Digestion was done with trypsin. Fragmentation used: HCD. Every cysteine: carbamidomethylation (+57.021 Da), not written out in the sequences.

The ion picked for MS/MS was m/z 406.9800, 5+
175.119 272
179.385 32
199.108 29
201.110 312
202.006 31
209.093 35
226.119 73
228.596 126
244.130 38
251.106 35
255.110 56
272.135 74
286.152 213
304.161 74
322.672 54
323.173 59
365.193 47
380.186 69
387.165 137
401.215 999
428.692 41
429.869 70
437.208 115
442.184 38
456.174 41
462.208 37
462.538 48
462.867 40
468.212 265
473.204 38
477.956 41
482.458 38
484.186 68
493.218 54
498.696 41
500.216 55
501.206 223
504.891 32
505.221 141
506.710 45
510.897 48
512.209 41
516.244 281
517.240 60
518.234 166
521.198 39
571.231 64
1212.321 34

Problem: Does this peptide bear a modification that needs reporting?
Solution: None.

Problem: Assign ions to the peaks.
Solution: 175.119: y1 +R, 304.161: y2 +E, 401.215: y3 +P, 201.110: y3++, 516.244: y4 +D, 322.672: y5++ +K, 380.186: y6++ +D, 437.208: y7++ +N, 429.869: y10+++ +REE, 468.212: y11+++ +D, 510.897: y12+++ +Q, 272.135: b2 +DR, 387.165: b3 +D, 501.206: b4 +N, 251.106: b4++, 286.152: y2-H2O, 428.692: y7-NH3++, 493.218: y8-NH3++, 255.110: b2-NH3, 484.186: b4-NH3, 442.184: b7-NH3++, 506.710: b8-NH3++, 571.231: b9-NH3++, 244.130: internal DK

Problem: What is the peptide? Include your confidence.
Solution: DRDNQDREENDKDPER (prob. 99%)

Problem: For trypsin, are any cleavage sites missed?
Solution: The number of missed sites is 3: after R2, R7 and K12.

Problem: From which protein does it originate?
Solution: Eukaryotic translation initiation factor 3 subunit A (EIF3A, Q14152), residues 1210 to 1225.

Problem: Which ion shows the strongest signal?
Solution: m/z 401.215 = y3; the last 3 residues (PER), charge 1+.